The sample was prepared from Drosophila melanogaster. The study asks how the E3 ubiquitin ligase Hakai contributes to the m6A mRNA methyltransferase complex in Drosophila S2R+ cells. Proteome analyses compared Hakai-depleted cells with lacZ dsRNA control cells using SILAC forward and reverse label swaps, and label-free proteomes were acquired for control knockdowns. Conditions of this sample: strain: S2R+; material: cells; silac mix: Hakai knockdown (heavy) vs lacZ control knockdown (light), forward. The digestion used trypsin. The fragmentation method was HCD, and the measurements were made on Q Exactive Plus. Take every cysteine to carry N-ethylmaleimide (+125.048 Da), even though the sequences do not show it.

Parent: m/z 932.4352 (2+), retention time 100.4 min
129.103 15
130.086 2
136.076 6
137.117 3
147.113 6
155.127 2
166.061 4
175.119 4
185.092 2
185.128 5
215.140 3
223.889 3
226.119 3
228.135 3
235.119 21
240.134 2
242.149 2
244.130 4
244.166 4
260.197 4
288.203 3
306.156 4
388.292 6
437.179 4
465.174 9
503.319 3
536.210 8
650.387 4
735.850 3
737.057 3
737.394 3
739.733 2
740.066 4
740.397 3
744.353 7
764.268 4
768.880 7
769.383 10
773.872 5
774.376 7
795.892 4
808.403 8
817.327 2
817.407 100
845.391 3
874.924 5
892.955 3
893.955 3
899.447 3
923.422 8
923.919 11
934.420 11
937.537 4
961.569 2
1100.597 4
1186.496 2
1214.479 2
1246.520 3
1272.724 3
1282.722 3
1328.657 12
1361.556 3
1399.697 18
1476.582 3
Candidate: DDPHACYSTVFDKLK - 99%
Mods: only the fixed ones
Chemical formula: C83H122N20O27S
Calculated mass: 1862.8509 Da
Error: +2.7 ppm
Explained intensity: 71%
Bonds covered: 12 of 14
Source protein: Albumin (ALB, P02769)
Position in protein: 387-401
Species: Bos taurus
Observed mass: 1862.856 Da
Ion assignments: 817.407 = y(13)^2+ | 235.119 = int(PH) | 1399.697 = y(11) | 129.103 = y(1)-H2O | 1328.657 = y(10) | 923.919 = precursor-NH3^2+ | 769.383 = y(12)^2+ 13C | 465.174 = b(4) | 808.403 = y(13)-H2O^2+ | 536.210 = b(5) | 923.422 = precursor-H2O^2+ | 768.880 = y(12)^2+ | 136.076 = imm. Y | 147.113 = y(1) | 388.292 = y(3) | 874.924 = y(14)^2+ | 437.179 = a(4) | 1100.597 = y(9) | 306.156 = int(PHA) | 937.537 = y(8) | 260.197 = y(2) | 244.130 = int(DK) | 764.268 = b(6) | 650.387 = y(5) | 1476.582 = b(12) | 1361.556 = b(11) | 503.319 = y(4) | 130.086 = y(1)-NH3 | 1214.479 = b(10)